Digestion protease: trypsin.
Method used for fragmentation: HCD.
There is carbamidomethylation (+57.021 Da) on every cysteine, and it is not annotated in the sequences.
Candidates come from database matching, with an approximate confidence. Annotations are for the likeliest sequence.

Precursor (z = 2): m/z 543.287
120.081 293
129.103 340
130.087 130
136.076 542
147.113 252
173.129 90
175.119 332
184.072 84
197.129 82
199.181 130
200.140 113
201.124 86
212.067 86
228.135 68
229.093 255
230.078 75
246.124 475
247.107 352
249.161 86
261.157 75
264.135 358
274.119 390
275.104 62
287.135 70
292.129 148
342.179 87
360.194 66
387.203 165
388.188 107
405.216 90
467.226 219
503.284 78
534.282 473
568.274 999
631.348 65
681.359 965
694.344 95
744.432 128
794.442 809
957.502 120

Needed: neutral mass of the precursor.
The m/z less the proton mass (1.00728), all multiplied by 2, is 1084.559 Da.

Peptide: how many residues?
Number of residues: 8.

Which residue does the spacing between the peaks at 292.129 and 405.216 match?
The gap amounts to 113.087; the matching residue is leucine or isoleucine (L/I) at residue mass 113.084.

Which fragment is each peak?
175.119 y1 +R, 467.226 y3 +YE, 568.274 y4 +T, 681.359 y5 +I, 794.442 y6 +I, 957.502 y7 +Y, 292.129 b2 +QY, 405.216 b3 +I, 287.135 y2-17, 274.119 b2-18, 275.104 b2-17, 387.203 b3-18, 388.188 b3-17, 264.135 a2, 534.282 precursor-18^2, 136.076 immonium Y

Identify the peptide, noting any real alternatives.
#1 QYIITYER, very strong, 99%

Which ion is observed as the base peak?
Ion y4 is the peak at m/z 568.274: the last 4 residues (TYER), charge 1+.